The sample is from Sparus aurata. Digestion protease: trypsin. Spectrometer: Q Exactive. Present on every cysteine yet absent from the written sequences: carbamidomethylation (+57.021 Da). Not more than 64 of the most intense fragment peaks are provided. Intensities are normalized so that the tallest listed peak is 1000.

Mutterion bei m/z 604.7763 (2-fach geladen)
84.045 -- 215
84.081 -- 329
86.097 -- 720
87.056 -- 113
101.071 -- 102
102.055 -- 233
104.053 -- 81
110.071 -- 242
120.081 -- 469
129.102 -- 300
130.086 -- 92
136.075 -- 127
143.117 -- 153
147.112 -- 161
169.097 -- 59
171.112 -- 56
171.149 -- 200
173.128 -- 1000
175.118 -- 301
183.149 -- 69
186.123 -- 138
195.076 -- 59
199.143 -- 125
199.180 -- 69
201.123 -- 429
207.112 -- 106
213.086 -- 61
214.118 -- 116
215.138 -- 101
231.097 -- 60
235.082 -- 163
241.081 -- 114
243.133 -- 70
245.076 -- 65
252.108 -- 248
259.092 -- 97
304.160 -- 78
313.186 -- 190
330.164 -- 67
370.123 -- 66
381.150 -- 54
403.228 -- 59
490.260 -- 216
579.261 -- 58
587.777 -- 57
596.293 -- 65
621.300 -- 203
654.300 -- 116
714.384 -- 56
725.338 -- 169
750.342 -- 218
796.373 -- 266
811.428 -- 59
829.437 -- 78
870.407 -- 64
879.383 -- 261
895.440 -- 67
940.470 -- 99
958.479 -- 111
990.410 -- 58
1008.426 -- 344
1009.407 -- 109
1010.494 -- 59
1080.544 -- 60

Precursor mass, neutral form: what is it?
Multiplying (m/z − 1.00728) by 2 gives a neutral mass of 1207.538 Da.

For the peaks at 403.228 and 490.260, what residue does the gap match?
Peak-to-peak difference 87.032; matches serine (S), residue mass 87.032.

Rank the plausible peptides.
  SLEEEMSVER: 99%

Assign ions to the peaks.
- imm(E-H2O), 84.045
- imm(L/I), 86.097
- imm(E), 102.055
- imm(M), 104.053
- a2, 173.128
- y1, 175.118
- b2, 201.123
- y2, 304.160
- b3, 330.164
- y3, 403.228
- y4, 490.260
- y5, 621.300
- y6, 750.342
- y7, 879.383
- y8-H2O, 990.410
- y8, 1008.426

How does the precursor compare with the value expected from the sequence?
Expected m/z 604.7768; deviation -0.8 ppm.